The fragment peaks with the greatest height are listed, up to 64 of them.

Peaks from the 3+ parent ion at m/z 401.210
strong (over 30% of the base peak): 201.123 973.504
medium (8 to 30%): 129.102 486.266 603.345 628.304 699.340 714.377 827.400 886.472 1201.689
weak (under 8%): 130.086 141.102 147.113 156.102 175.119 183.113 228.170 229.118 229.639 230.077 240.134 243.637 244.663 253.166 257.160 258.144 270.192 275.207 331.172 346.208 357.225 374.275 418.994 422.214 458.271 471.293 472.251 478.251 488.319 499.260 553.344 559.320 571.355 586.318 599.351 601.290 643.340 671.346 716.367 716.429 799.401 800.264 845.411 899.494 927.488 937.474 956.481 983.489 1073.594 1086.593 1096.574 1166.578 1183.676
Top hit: DLSSRPAEAQK
Reliability: 99%
Mods: none | Chemical formula: C49H84N16O19 | Matched intensity: 48% | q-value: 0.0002 | Taxon: Mus musculus
Labelled peaks:
y(1)-18: 129.102
y(1)-17: 130.086
y(1): 147.113
a(2): 201.123
b(2): 229.118
y(2)-18: 257.160
y(2)-17: 258.144
int SSR: 331.172
y(3): 346.208
y(9)-18(2+): 478.251
y(6): 643.340
y(8): 886.472
y(9)-17: 956.481
y(9): 973.504
y(10): 1086.593

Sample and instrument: The sample was obtained from Mus musculus. Conditions of this sample: material: CD4+ effector T cells; extract: Strep-Tactin affinity purification of PD-1 complexes. The enzyme used for digestion was trypsin. The data come from Orbitrap Fusion Lumos. Multiply charged fragments may be listed at their singly charged m/z, since the data were charge-deconvoluted.